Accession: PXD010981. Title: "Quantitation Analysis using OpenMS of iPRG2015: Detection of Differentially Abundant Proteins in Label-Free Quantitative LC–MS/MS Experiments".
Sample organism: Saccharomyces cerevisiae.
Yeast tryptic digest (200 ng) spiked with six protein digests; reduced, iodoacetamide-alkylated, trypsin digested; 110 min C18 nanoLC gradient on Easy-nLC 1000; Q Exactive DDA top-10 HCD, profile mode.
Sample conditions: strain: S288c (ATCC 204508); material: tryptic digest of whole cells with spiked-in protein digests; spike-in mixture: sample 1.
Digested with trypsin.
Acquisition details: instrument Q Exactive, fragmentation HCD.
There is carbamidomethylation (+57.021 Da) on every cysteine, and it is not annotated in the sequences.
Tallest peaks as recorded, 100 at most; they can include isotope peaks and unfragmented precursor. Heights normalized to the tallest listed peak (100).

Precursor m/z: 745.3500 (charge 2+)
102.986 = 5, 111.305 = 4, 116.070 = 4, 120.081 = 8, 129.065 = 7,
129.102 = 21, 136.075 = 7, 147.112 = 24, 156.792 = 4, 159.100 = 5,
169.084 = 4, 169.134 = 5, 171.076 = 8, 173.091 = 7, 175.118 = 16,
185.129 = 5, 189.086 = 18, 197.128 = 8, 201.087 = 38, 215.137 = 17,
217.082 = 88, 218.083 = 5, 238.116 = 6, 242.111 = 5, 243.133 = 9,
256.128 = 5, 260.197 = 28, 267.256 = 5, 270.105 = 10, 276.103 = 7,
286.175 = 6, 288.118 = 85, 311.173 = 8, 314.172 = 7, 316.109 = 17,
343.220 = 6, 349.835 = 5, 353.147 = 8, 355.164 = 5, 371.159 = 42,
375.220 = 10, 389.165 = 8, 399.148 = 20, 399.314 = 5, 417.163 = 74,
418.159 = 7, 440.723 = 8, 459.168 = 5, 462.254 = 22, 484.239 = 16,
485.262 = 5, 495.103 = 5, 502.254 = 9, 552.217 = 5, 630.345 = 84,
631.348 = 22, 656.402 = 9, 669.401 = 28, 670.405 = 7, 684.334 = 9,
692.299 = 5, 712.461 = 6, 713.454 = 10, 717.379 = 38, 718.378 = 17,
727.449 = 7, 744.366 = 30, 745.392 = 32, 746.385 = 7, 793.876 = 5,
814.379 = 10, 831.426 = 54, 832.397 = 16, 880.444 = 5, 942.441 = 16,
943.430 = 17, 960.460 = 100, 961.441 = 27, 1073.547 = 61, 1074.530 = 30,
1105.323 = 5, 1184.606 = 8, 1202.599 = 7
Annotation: y(1) 147.112, y(2) 260.197, y(3) 375.220, y(4) 462.254, y(6) 630.345, y(7) 717.379, y(8) 831.426, y(9) 960.460, y(10) 1073.547, y(11) 1202.599, b(2) 217.082, b(3) 288.118, b(4) 417.163, y(1)-H2O 129.102, y(9)-H2O 942.441, y(9)-NH3 943.430, b(3)-H2O 270.105, b(4)-H2O 399.148, a(2) 189.086, a(4) 389.165, AE-CO internal 173.091, AE internal 201.087, EI-CO internal 215.137, SPA-H2O internal 238.116, EI internal 243.133, SPA internal 256.128, AEI internal 314.172, PASD internal 371.159, PASDL internal 484.239, b(2) isotope 218.083, y(6) isotope 631.348, y(7) isotope 718.378
Putative peptide: TDAEIENSPASDLK - secure, 99%
Molecular formula: C61H100N16O27
Theoretical neutral mass: 1488.6944 Da
Explained intensity: 68%
Protein: Methionine aminopeptidase 2 (MAP2, P38174)
Position in protein: 2-15
Observed mass: 1488.685 Da
Order taken from the database: T1-D2, P9-A10